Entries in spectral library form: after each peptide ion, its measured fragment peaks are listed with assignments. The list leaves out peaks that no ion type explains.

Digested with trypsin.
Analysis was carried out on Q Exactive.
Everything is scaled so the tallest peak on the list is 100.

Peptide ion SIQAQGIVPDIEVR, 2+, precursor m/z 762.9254
143.118 7 "int GI-28"
158.091 4 "y1-17"
169.134 5 "int VP-28"
171.113 5 "int GI"
172.108 8 "int QA-28"
173.129 74 "a2"
175.119 31 "y1"
186.087 6 "int QG"
197.128 5 "int VP"
200.103 30 "int QA"
201.123 43 "b2"
213.087 7 "int PD"
229.119 8 "int DI"
242.150 9 "int IQ"
274.188 34 "y2"
299.171 8 "int QGI"
311.171 7 "b3-18"
328.162 13 "int QAQ"
329.182 52 "b3"
382.209 7 "b4-18"
400.219 18 "b4"
403.233 9 "y3"
455.212 8 "int PDIE"
516.314 48 "y4"
567.293 7 "b6-18"
585.299 6 "b6"
631.341 3 "y5"
653.855 8 "y12-18^2+"
680.367 3 "b7-18"
711.365 8 "y6-17"
728.394 100 "y6"
827.461 56 "y7"
940.547 21 "y8"
997.568 93 "y9"
1108.607 14 "y10-17"
1125.629 28 "y10"
1196.663 45 "y11"
1324.715 5 "y12"
Match confidence: 99%

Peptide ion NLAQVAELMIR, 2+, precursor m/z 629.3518
87.056 4 "a1"
101.071 8 "imm. Q"
102.055 2 "imm. E"
104.053 2 "imm. M"
157.133 4 "int LA-28"
158.093 4 "y1-17"
171.113 2 "int VA"
173.092 1 "int AE-28"
175.119 22 "y1"
183.077 2 "int AE-18"
185.129 4 "int LA"
200.103 17 "int AQ"
200.139 100 "a2"
201.087 5 "int AE"
210.124 1 "b2-18"
211.107 11 "b2-17"
215.139 2 "int EL-28"
217.137 2 "int LM-28"
228.134 62 "b2"
243.133 1 "int EL"
245.132 2 "int LM"
271.176 5 "a3"
281.161 5 "b3-18"
282.144 11 "b3-17"
288.203 5 "y2"
299.171 27 "b3"
313.187 2 "int LAQ"
314.169 2 "int AEL"
410.201 1 "b4-17"
419.244 8 "y3"
427.229 5 "b4"
471.266 2 "y8-18^2+"
532.328 15 "y4"
661.369 9 "y5"
732.407 49 "y6"
831.475 36 "y7"
941.531 2 "y8-18"
959.535 34 "y8"
1013.549 2 "y9-17"
1030.571 42 "y9"
Match confidence: 99%